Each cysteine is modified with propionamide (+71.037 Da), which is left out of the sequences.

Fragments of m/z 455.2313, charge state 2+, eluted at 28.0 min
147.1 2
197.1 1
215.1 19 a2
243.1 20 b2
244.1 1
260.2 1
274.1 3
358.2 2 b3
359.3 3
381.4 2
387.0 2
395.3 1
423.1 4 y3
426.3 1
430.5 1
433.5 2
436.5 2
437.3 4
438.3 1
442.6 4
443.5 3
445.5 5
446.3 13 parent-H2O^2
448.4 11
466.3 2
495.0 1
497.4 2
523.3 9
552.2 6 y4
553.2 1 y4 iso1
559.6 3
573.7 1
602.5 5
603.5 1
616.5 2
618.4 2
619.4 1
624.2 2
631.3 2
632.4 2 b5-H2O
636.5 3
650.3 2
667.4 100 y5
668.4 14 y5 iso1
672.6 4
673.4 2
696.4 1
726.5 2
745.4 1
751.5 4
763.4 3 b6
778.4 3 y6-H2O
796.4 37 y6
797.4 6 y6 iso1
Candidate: IEDEYLK
ID confidence: near certain, 99%
Alternative assignments: -
Modified residues: none
Precursor mass error: -1.2 ppm
Intensity explained: 69%
Bond coverage: 5 of 6
Neutral mass: 908.448 Da
Residues whose order the peaks leave open: Y5-L6

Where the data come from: Protease: trypsin. Instrument and fragmentation method: LTQ Orbitrap Velos, CID. MS2 resolution: low (0.5 m/z tolerance).